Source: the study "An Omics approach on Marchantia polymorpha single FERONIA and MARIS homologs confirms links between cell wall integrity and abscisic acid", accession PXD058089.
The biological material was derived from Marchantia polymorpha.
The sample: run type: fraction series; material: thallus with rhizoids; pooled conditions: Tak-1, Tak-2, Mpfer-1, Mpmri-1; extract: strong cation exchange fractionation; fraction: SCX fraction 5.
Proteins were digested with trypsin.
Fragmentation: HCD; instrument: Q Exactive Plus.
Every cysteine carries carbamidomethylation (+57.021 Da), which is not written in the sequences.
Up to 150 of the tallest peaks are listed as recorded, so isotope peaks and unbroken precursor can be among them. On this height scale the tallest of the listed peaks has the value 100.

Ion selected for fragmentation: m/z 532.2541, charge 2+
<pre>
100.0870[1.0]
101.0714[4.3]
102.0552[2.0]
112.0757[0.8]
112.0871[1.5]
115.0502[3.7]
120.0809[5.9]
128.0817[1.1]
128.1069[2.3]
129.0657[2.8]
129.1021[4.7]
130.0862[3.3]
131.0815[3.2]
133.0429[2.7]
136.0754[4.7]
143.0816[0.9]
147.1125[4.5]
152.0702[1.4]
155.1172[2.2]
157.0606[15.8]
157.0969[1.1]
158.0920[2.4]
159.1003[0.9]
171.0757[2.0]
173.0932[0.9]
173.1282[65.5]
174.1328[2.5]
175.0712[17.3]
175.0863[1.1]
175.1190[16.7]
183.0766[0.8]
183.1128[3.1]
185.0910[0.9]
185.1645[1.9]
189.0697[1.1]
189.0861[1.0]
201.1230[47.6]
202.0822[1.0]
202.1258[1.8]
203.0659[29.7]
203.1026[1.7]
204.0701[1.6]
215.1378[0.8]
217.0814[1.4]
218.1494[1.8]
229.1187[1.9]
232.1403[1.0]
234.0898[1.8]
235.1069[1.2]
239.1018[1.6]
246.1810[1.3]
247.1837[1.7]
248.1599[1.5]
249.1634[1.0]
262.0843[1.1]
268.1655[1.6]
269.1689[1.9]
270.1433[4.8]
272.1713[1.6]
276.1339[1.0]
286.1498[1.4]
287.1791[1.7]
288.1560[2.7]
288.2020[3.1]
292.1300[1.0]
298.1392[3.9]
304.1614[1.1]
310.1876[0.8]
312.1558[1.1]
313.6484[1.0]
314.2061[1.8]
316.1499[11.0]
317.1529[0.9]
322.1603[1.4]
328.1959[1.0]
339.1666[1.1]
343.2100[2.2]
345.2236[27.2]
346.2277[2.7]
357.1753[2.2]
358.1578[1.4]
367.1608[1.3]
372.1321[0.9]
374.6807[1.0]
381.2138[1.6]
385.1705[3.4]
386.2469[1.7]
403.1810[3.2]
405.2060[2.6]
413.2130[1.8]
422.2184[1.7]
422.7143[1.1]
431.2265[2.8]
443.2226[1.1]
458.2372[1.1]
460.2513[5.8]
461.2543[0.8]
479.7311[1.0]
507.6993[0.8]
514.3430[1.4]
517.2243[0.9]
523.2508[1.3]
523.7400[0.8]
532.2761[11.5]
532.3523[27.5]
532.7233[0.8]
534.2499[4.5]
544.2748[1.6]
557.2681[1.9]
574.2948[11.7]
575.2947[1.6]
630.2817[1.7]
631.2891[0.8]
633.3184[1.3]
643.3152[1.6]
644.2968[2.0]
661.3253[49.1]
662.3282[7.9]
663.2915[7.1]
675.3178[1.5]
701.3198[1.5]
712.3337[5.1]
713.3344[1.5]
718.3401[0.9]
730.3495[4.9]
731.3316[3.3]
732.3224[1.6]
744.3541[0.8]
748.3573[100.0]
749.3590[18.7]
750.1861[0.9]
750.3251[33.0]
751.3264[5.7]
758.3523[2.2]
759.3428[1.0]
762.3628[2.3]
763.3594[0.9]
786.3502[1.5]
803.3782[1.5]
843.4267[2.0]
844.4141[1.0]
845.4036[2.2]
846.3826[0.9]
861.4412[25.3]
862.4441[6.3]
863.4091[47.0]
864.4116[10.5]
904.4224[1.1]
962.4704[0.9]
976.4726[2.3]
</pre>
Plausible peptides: {"SDLSSNDGLR": 0.99}
Mods: none
Chemical formula: C41H70N14O19
Calculated monoisotopic mass: 1062.4942 Da
Error: -0.5 ppm
Share of listed intensity explained: 61%
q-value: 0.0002
Protein: Uncharacterized protein (Mp_5g00410, A0AAF6BDF8)
Residues whose order the peaks leave open: none
Labelled peaks: 175.1190 [y1 +R], 288.2020 [y2 +L], 345.2236 [y3 +G], 460.2513 [y4 +D], 574.2948 [y5 +N], 661.3253 [y6 +S], 748.3573 [y7 +S], 374.6807 [y7^2], 861.4412 [y8 +L], 431.2265 [y8^2], 976.4726 [y9 +D], 203.0659 [b2 +SD], 316.1499 [b3 +L], 403.1810 [b4 +S], 158.0920 [y1-NH3], 328.1959 [y3-NH3], 443.2226 [y4-NH3], 557.2681 [y5-NH3], 643.3152 [y6-H2O], 644.2968 [y6-NH3], 322.1603 [y6-H2O^2], 730.3495 [y7-H2O], 731.3316 [y7-NH3], 843.4267 [y8-H2O], 844.4141 [y8-NH3], 422.2184 [y8-H2O^2], 422.7143 [y8-NH3^2], 479.7311 [y9-H2O^2], 298.1392 [b3-H2O], 385.1705 [b4-H2O], 175.0712 [a2], 288.1560 [a3], 523.2508 [precursor-H2O^2], 523.7400 [precursor-NH3^2], 173.1282 [internal-LS-CO], 183.1128 [internal-LS-H2O], 201.1230 [internal-LS], 202.0822 [internal-SN], 229.1187 [internal-DL], 112.0871 [immonium R-NH3], 174.1328 [internal-LS-CO+i], 202.1258 [internal-LS+i], 204.0701 [b2+i], 317.1529 [b3+i], 346.2277 [y3+i], 461.2543 [y4+i], 575.2947 [y5+i], 662.3282 [y6+i], 749.3590 [y7+i], 862.4441 [y8+i]
Looks chimeric with: CTQMYYAK/2 at m/z 532.73, with 147.1125 [y1], 218.1494 [y2], 262.0843 [b2], 381.2138 [y3], 544.2748 [y4], 675.3178 [y5], 803.3782 [y6], 904.4224 [y7]